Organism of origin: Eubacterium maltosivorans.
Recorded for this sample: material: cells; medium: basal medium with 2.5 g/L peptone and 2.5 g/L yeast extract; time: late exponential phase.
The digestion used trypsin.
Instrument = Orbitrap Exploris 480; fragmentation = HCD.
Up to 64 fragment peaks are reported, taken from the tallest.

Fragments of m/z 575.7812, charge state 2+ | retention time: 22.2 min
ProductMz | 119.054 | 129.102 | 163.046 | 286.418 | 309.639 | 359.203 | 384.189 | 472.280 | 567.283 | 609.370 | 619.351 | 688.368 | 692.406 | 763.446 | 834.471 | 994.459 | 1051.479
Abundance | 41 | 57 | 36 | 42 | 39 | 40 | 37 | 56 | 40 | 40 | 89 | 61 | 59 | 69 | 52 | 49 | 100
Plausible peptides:
* VGDEMFISPR: 0.99
Modifications: none; Calculated monoisotopic mass: 1149.5488 Da; Precursor error: -0.9 ppm; Explained intensity: 43%; Backbone bonds with an ion: 5 of 9; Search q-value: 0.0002
Peaks accounted for: a2 (129.102), y3 (359.203), y4 (472.280), y5 (619.351), y8 (994.459), y9 (1051.479)